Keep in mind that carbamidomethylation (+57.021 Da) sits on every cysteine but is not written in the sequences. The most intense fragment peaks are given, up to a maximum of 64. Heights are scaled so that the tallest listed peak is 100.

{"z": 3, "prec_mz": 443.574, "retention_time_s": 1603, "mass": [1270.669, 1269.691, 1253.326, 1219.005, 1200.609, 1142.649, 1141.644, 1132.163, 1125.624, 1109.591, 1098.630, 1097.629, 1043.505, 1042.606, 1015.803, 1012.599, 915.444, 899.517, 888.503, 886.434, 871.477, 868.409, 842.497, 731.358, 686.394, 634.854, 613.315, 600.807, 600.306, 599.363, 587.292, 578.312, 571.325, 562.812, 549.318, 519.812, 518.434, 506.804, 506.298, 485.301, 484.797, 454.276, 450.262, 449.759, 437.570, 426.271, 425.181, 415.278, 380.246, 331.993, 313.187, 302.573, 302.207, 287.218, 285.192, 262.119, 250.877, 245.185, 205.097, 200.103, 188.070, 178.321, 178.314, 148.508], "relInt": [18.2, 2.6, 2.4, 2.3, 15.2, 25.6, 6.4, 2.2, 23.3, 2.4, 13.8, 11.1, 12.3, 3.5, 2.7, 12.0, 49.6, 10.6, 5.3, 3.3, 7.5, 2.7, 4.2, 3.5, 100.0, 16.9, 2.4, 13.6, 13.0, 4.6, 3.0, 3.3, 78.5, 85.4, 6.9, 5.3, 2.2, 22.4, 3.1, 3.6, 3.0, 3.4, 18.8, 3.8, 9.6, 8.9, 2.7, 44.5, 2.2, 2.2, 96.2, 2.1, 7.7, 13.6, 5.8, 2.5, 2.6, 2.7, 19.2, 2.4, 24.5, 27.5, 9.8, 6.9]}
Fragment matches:
* 205.097 = y1 +W
* 731.358 = z6
* 915.444 = z8 +SP
* 1043.505 = z9 +Q
* 600.306 = z10++ +R
* 562.812 = b10++
* 287.218 = c2 +IR
* 415.278 = c3 +Q
* 599.363 = c5 +SP
* 686.394 = c6 +S
* 842.497 = c7 +R
* 899.517 = c8 +G
* 450.262 = c8++
* 1012.599 = c9 +L
* 506.804 = c9++
* 1141.644 = c10 +E
* 571.325 = c10++
* 1200.609 = z10+H
* 437.570 = precursor-H2O+++
* 600.807 = z10++ iso1
Match: IRQSPSRGLEW, 0.99
Mods: none
Backbone bonds with an ion: 9 of 10
Species: Homo sapiens
Neutral mass: 1327.700 Da
Order taken from the database: S4-P5

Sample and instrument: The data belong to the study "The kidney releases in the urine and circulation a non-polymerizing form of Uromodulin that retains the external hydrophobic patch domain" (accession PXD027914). Sample: Homo sapiens. The sample: method: Orbitrap Fusion Lumos, chymotrypsin digest, EThcD. The proteins underwent chymotrypsin digestion. Fragmented using EThcD.